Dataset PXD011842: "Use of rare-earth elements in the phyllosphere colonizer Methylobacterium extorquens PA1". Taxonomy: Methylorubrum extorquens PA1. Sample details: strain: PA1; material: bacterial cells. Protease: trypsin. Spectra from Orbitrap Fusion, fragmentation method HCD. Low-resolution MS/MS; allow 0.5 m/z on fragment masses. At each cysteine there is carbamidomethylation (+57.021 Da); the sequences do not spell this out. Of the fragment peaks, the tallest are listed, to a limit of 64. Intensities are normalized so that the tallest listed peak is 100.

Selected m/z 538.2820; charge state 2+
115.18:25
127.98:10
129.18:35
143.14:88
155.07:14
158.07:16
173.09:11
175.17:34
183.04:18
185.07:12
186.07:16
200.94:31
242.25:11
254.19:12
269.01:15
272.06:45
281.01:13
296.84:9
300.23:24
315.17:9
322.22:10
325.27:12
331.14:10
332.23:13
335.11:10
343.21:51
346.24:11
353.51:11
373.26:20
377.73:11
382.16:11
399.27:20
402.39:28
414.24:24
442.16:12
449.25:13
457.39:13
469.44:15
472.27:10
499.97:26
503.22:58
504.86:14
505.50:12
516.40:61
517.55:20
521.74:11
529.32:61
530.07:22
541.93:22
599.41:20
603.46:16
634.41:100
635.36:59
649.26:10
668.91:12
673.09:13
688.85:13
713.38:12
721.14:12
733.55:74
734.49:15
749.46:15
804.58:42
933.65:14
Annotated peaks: 115.18: a2, 143.14: b2, 175.17: y1, 254.19: b3-H2O, 272.06: b3, 315.17: a4, 325.27: b4-H2O, 343.21: b4, 402.39: y3, 442.16: b5, 503.22: y4, 529.32: prec-H2O(2+), 634.41: y5, 733.55: y6, 734.49: y6+i, 804.58: y7, 933.65: y8
Proposed peptides: {"AAEAVMTVQR": "confident, 99%"}
Calculated mass: 1074.5492 Da; Cleavages seen: 7 of 9; Taxon: Methylorubrum extorquens; Precursor neutral mass: 1074.549 Da; Order not shown by the fragments: V8-Q9